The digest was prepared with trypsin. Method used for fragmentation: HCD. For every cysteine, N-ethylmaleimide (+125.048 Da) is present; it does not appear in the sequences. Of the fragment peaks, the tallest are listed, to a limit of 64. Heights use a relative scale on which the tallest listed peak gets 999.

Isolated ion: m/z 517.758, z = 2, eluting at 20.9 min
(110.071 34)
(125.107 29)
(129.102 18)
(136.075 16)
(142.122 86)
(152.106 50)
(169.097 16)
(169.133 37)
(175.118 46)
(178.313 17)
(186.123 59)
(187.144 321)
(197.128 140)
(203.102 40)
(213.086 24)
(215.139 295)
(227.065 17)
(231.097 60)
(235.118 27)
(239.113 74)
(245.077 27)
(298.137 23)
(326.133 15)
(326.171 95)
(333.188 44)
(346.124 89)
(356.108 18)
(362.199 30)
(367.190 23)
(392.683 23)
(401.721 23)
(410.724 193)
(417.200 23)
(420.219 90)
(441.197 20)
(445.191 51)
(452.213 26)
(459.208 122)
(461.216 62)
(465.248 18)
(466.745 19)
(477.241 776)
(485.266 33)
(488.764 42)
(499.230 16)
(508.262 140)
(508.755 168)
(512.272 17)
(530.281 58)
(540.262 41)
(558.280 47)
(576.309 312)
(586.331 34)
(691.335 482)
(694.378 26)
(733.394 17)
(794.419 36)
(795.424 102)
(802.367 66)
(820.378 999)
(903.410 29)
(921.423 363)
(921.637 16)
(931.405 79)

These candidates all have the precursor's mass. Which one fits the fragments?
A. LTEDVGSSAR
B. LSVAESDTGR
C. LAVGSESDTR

Option: A; peptide: LTEDVGSSAR.

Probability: 99%
Interpreted peaks: 175.12 y1 | 333.19 y3 | 420.22 y4 | 477.24 y5 | 576.31 y6 | 691.34 y7 | 820.38 y8 | 921.42 y9 | 461.22 y9²⁺ | 215.14 b2 | 459.21 b4 | 558.28 b5 | 802.37 y8-H2O | 903.41 y9-H2O | 452.21 y9-H2O²⁺ | 197.13 b2-H2O | 326.17 b3-H2O | 441.20 b4-H2O | 540.26 b5-H2O | 187.14 a2 | 530.28 a5 | 508.76 p-H2O²⁺ | 203.10 TE-CO internal | 213.09 TE-H2O internal | 227.07 ED-H2O internal | 231.10 TE internal | 245.08 ED internal | 346.12 TED internal | 445.19 TEDV internal